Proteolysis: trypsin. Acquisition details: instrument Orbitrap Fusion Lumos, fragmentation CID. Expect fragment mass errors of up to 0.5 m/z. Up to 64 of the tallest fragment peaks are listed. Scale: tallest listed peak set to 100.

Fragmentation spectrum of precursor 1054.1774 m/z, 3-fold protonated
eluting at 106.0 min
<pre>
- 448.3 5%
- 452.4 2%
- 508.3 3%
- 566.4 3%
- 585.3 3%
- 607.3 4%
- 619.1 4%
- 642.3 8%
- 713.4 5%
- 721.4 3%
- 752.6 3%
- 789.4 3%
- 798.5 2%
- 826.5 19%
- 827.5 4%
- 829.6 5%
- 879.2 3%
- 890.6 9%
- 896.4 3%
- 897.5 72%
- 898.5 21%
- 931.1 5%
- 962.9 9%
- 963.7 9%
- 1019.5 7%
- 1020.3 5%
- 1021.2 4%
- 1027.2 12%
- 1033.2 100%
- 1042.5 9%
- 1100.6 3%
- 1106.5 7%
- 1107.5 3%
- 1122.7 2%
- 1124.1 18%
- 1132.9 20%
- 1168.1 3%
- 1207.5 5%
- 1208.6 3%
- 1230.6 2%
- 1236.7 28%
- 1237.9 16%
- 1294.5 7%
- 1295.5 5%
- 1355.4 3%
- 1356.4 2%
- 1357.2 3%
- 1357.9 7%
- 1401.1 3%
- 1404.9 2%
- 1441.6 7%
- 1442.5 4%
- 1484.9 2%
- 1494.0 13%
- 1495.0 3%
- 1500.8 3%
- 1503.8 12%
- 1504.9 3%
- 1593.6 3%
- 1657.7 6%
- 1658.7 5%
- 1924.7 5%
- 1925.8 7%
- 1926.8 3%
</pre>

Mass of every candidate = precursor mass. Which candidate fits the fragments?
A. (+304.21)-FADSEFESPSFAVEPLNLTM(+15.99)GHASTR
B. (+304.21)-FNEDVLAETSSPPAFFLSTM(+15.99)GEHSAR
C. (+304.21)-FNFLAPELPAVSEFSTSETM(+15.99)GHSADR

C, which is (+304.21)-FNFLAPELPAVSEFSTSETM(+15.99)GHSADR. Matching b and y ions: 5 for A, 4 for B and 31 for C.

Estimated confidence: high, 99%
Fragment annotation: [(448.3, "y4"), (585.3, "y5 +H"), (642.3, "y6 +G"), (789.4, "y7 +M(+15.99)"), (1106.5, "y10 +SET"), (1207.5, "y11 +T"), (1294.5, "y12 +S"), (1441.6, "y13 +F"), (721.4, "y13^2+"), (1657.7, "y15 +SE"), (829.6, "y15^2+"), (879.2, "y16^2+ +V"), (1924.7, "y18 +PA"), (962.9, "y18^2+"), (1132.9, "y21^2+ +PEL"), (1168.1, "y22^2+ +A"), (1355.4, "y25^2+ +NFL"), (566.4, "b2 +(+304.21)-FN"), (713.4, "b3 +F"), (826.5, "b4 +L"), (897.5, "b5 +A"), (1236.7, "b8 +PEL"), (1404.9, "b10 +PA"), (1503.8, "b11 +V"), (1357.2, "b22^2+"), (1494.0, "b25^2+ +SAD"), (798.5, "a4"), (827.5, "b4 M+1"), (898.5, "b5 M+1"), (1107.5, "y10 M+1"), (1208.6, "y11 M+1"), (1237.9, "b8 M+1"), (1295.5, "y12 M+1"), (1442.5, "y13 M+1"), (1504.9, "b11 M+1"), (1658.7, "y15 M+1"), (1925.8, "y18 M+1")]